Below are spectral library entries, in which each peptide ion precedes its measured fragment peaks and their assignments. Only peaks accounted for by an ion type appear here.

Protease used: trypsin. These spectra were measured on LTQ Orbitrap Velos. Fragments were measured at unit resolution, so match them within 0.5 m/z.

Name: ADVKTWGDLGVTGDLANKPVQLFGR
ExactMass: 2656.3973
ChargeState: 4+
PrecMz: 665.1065
#mz,Height,annotation
379.3,11,y3
492.4,9,y4
506.1,10,y14 3+
565.5,40,y10 2+
572.0,19,b11 2+
620.4,12,y5
622.6,50,b12 2+
679.6,22,y12 2+
708.2,100,y13 2+
758.7,85,y14 2+
816.5,16,y7
824.8,10,y23 3+
836.5,25,y16 2+
921.5,10,b18 2+
986.6,5,b9
1043.5,11,b10
1044.5,7,b10 M+1
1083.8,6,b21 2+
1142.7,5,b11
1143.8,4,b11 M+1
//
Probability: 0.99